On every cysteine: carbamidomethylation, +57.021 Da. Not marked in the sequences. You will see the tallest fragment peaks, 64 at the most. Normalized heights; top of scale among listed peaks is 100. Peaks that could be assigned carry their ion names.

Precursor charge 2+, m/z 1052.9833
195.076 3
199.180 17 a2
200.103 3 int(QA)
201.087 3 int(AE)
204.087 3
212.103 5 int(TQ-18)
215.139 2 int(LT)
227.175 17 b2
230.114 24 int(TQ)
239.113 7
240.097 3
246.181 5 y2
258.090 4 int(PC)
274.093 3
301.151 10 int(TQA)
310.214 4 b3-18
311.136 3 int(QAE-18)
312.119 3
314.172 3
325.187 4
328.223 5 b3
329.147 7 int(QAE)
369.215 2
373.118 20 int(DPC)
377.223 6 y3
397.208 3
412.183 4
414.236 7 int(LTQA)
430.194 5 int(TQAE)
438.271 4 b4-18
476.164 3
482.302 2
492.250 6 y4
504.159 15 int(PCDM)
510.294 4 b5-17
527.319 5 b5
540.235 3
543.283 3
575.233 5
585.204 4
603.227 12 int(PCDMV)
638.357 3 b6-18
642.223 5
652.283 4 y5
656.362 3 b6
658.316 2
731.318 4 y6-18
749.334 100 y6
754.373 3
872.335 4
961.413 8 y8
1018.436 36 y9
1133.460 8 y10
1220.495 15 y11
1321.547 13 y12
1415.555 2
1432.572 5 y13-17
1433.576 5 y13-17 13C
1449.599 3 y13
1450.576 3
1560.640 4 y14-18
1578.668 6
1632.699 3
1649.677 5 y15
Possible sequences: {"LLTQAEQTSDGPDPCDMVK": "99%"}
PTMs: only the fixed ones | Molecular formula: C86H141N23O34S2 | Calculated mass: 2103.9453 Da | Precursor mass error: +3.2 ppm | Protein: Voltage-dependent calcium channel subunit alpha-2/delta-1 isoform X1 (CACNA2D1, A0A6J2BCE6) | Neutral mass: 2103.952 Da | Residues whose order the peaks leave open: P12-D13, V18-K19

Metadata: Sample: Zalophus californianus. Sample details: material: cerebrospinal fluid; setting: stranded animals in rehabilitation, collected post-mortem. Peptides were generated by digestion with trypsin. The experiment used Orbitrap Fusion Lumos as its mass spectrometer.